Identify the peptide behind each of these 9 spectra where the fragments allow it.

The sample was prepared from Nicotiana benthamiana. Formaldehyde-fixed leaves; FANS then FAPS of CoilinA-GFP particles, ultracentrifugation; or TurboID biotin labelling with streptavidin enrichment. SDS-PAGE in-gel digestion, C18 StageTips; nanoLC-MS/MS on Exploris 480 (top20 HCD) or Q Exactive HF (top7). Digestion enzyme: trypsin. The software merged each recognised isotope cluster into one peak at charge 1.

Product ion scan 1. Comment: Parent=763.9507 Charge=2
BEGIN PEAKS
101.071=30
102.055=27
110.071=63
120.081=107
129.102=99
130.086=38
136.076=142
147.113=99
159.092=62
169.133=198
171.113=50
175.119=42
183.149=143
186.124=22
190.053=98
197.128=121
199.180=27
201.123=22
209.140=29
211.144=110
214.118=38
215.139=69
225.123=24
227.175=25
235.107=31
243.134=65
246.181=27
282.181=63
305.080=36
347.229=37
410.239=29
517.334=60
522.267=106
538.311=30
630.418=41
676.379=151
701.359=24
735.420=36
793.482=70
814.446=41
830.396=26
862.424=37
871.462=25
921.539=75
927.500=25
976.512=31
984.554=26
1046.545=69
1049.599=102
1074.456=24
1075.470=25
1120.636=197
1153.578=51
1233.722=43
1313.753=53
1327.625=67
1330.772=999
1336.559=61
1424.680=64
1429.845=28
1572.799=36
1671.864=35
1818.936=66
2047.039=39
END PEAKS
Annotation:
147.113: y1 +K
246.181: y2 +V
347.229: y3 +T
517.334: y5 +GI
630.418: y6 +I
793.482: y7 +Y
921.539: y8 +Q
1049.599: y9 +Q
1120.636: y10 +A
1233.722: y11 +L
1330.772: y12 +P
1429.845: y13 +V
197.128: b2 +PV
129.102: y1-H2O
130.086: y1-NH3
1313.753: y12-NH3
169.133: a2
171.113: int IG
183.149: int PL-CO
201.123: int TV
211.144: int PL
215.139: int IT
282.181: int PLA
410.239: int PLAQ
701.359: int PLAQQY
101.071: imm(Q)
136.076: imm(Y)
First choice: PVPLAQQYIGITVK, probability 0.99
Monoisotopic mass: 1525.8868 Da | Bond coverage: 12 of 13 | Observed mass: 1525.887 Da | Residues the ladder does not order: G10-I11

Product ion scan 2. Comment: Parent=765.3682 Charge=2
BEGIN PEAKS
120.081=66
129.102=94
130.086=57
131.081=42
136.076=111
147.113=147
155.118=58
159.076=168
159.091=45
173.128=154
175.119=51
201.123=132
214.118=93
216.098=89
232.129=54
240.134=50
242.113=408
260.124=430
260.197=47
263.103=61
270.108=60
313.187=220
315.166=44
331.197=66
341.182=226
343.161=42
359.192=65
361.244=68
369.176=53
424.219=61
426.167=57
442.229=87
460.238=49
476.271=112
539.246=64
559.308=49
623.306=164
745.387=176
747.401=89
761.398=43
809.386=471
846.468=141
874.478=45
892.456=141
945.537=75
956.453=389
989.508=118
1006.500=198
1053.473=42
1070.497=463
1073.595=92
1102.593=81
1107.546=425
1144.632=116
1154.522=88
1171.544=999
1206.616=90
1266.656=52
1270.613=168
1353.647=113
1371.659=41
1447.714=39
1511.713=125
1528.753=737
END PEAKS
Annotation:
147.113: y1 +K
260.197: y2 +I
361.244: y3 +T
476.271: y4 +D
623.306: y5 +M[Oxidation]
809.386: y6 +W
956.453: y7 +F
1070.497: y8 +N
1171.544: y9 +T
1270.613: y10 +V
1371.659: y11 +T
159.076: b2 +TG
260.124: b3 +T
359.192: b4 +V
460.238: b5 +T
129.102: y1-H2O
130.086: y1-NH3
559.308: y5-CH4SO
745.387: y6-CH4SO
892.456: y7-CH4SO
1006.500: y8-CH4SO
1053.473: y8-NH3
1107.546: y9-CH4SO
1154.522: y9-NH3
1206.616: y10-CH4SO
1353.647: y11-H2O
242.113: b3-H2O
341.182: b4-H2O
442.229: b5-H2O
131.081: a2
232.129: a3
331.197: a4
173.128: int TV-CO
201.123: int TV
216.098: int TN
315.166: int VTN
120.081: imm(F)
159.091: imm(W)
First choice: TGTVTNFWM[Oxidation]DTIK, probability 0.75
Observed mass: 1528.722 Da

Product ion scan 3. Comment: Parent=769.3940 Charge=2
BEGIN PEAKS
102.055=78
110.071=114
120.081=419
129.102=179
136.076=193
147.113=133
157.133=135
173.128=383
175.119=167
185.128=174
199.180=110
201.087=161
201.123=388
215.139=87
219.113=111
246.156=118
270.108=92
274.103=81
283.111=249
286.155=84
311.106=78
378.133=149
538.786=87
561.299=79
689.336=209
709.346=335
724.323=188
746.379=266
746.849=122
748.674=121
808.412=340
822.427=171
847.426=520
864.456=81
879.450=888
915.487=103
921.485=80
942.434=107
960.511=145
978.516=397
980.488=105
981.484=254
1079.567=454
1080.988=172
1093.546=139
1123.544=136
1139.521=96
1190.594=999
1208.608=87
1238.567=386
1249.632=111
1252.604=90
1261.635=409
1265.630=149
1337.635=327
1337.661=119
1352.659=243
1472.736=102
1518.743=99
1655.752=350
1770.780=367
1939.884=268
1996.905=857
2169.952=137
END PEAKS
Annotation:
175.119: y1 +R
709.346: y5
808.412: y6 +V
879.450: y7 +A
978.516: y8 +V
1079.567: y9 +T
1208.608: y10 +E
1265.630: y11 +G
1352.659: y12 +S
185.128: b2 +LA
1190.594: y10-H2O
157.133: a2
274.103: int SGE
102.055: imm(E)
120.081: imm(F)
First choice: LASGETVAVNC[Carbamidomethyl]LFR with an M+1 precursor, probability 0.99
Monoisotopic mass: 1535.7766 Da | Bond coverage: 9 of 13 | Observed mass: 1536.773 Da (M+1 peak) | Residues the ladder does not order: L1-A2, N10-F13

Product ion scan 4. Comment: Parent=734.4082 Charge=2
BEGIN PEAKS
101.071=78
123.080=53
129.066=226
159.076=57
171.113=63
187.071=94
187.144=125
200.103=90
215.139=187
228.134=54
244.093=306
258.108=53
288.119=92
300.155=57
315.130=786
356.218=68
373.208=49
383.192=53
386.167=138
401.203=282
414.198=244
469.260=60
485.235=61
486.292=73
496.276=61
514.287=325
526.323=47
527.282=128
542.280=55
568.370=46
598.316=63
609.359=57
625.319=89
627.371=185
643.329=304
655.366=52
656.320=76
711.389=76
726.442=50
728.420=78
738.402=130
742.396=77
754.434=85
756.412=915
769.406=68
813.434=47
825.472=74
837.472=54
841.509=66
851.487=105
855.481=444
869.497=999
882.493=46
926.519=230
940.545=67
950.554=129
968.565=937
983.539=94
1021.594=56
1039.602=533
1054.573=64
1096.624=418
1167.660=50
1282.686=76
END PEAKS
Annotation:
1167.660: y10
1282.686: y11 +D
300.155: b3 +ALD
401.203: b4 +T
514.287: b5 +I
627.371: b6 +L
383.192: b4-H2O
496.276: b5-H2O
609.359: b6-H2O
738.402: b7-NH3
373.208: a4
486.292: a5
101.071: imm(Q)
First choice: ALDTILQHSNAKR with an M+1 precursor, probability 0.70
Observed mass: 1466.802 Da (M+1 peak)

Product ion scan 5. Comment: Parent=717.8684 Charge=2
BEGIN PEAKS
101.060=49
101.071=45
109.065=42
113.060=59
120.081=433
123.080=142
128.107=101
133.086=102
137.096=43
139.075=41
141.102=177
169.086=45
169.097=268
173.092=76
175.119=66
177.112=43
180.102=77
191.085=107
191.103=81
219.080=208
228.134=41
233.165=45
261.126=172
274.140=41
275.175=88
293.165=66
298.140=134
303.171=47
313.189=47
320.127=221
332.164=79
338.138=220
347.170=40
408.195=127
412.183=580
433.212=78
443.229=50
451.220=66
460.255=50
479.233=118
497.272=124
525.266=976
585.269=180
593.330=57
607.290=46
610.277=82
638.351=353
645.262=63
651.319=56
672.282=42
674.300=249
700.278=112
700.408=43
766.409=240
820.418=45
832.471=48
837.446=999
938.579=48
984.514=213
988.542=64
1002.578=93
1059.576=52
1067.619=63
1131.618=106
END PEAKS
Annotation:
191.103: y2 +AT
338.138: y3 +M[Oxidation]
451.220: y4 +I
169.097: b2 +[Delta:H(2)C(2)]-AA
298.140: b3 +E
412.183: b4 +N
525.266: b5 +L
638.351: b6 +I
766.409: b7 +Q
837.446: b8 +A
984.514: b9 +F
173.092: y2-H2O
274.140: y3-CH4SO
320.127: y3-H2O
433.212: y4-H2O
651.319: y6-H2O
820.418: b8-NH3
141.102: a2
497.272: a5
191.085: int M[Oxidation]A-CO
219.080: int M[Oxidation]A
228.134: int NL
261.126: int IM[Oxidation]
313.189: int IQA
332.164: int IM[Oxidation]A
347.170: int QAF
408.195: int FIM[Oxidation]
460.255: int IQAF
479.233: int AFIM[Oxidation]
101.071: imm(Q)
120.081: imm(F)
First choice: [Delta:H(2)C(2)]-AAENLIQAFIM[Oxidation]AT, probability 0.90
Monoisotopic mass: 1433.7225 Da | Bond coverage: 10 of 12 | Observed mass: 1433.722 Da | Residues the ladder does not order: A1-A2, A12-T13

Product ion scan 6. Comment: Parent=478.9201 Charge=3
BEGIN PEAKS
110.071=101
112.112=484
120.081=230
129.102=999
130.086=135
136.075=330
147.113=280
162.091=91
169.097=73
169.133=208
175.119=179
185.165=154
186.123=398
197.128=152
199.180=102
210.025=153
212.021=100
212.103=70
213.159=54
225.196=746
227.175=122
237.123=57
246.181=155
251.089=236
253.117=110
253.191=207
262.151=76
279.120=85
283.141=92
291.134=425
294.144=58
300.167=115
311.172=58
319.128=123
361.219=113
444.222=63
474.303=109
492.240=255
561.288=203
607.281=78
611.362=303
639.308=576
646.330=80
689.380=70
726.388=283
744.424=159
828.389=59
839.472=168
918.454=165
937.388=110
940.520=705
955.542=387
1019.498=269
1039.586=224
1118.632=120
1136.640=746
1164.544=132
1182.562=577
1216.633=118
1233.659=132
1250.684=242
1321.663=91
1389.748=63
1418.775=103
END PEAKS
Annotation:
147.113: y1 +K
246.181: y2 +V
561.288: y5 +GEE
689.380: y6 +K
918.454: y8 +ND
1019.498: y9 +T
1182.562: y10 +Y
253.191: b2 +[Delta:H(2)C(2)]-LI
129.102: y1-H2O
130.086: y1-NH3
1164.544: y10-H2O
112.112: a1
225.196: a2
136.075: imm(Y)
First choice: [Delta:H(2)C(2)]-LIYTNDKGEEVK, probability 0.65
Observed mass: 1433.738 Da

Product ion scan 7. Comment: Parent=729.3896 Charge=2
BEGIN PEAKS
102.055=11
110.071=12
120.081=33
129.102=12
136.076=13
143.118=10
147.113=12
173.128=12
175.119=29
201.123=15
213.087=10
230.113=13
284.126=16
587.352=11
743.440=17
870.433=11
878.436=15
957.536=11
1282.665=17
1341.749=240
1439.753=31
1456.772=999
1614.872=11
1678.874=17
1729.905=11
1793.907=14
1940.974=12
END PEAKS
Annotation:
175.119: y1 +R
587.352: y5
957.536: y8 +QLE
1341.749: y11 +IRD
870.433: b7
1282.665: b11
201.123: a2
1456.772: precursor
102.055: imm(E)
First choice: DIRDQLEGLLER with an M+1 precursor, probability 0.60
Observed mass: 1456.765 Da (M+1 peak)

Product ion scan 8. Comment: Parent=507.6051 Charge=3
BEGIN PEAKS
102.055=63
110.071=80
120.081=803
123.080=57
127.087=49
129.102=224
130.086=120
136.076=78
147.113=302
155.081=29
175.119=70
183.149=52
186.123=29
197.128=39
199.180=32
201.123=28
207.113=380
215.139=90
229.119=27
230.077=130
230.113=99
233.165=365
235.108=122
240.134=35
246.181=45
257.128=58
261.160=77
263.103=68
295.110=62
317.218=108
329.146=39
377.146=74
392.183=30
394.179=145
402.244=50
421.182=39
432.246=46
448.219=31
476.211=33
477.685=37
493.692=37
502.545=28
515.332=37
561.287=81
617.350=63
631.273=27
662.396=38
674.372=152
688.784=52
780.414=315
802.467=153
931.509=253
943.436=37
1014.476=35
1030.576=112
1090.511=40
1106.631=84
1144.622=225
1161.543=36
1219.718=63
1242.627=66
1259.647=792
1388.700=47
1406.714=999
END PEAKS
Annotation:
147.113: y1 +K
246.181: y2 +V
317.218: y3 +A
432.246: y4 +D
561.287: y5 +E
674.372: y6 +L
802.467: y7 +K
931.509: y8 +E
1030.576: y9 +V
1144.622: y10 +N
1259.647: y11 +D
1406.714: y12 +F
261.160: b2 +LF
129.102: y1-H2O
130.086: y1-NH3
1242.627: y11-NH3
1388.700: y12-H2O
233.165: a2
201.123: int VE-CO
229.119: int VE
230.077: int DN
235.108: int FD-CO
263.103: int FD
329.146: int DNV
377.146: int FDN
476.211: int FDNV
102.055: imm(E)
120.081: imm(F)
First choice: LFDNVEKLEDAVK with an M+1 precursor, probability 0.99
Monoisotopic mass: 1518.7930 Da | Bond coverage: 12 of 12 | Observed mass: 1519.793 Da (M+1 peak) | Residues the ladder does not order: none

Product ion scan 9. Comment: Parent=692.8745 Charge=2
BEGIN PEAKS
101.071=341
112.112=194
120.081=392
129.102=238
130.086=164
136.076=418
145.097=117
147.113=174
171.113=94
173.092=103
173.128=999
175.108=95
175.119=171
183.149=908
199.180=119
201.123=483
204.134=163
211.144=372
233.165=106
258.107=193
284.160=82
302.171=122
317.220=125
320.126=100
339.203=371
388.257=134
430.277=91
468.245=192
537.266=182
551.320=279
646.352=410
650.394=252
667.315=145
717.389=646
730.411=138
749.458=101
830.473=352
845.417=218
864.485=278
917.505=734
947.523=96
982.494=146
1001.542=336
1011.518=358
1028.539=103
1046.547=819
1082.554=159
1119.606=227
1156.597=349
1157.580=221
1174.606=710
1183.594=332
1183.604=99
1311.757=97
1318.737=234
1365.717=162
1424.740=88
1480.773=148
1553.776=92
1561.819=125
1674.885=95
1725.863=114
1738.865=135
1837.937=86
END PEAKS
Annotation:
175.119: y1 +R
430.277: y4 +LAA
646.352: y6 +SE
717.389: y7 +A
830.473: y8 +L
917.505: y9 +S
1046.547: y10 +E
1174.606: y11 +Q
211.144: b2 +[Delta:H(2)C(2)]-AL
339.203: b3 +Q
468.245: b4 +E
1028.539: y10-H2O
1156.597: y11-H2O
1157.580: y11-NH3
537.266: b5-H2O
183.149: a2
173.128: int SL-CO
201.123: int SL
258.107: int QE
101.071: imm(Q)
First choice: [Delta:H(2)C(2)]-ALQESLASELAAR, probability 0.80
Observed mass: 1383.734 Da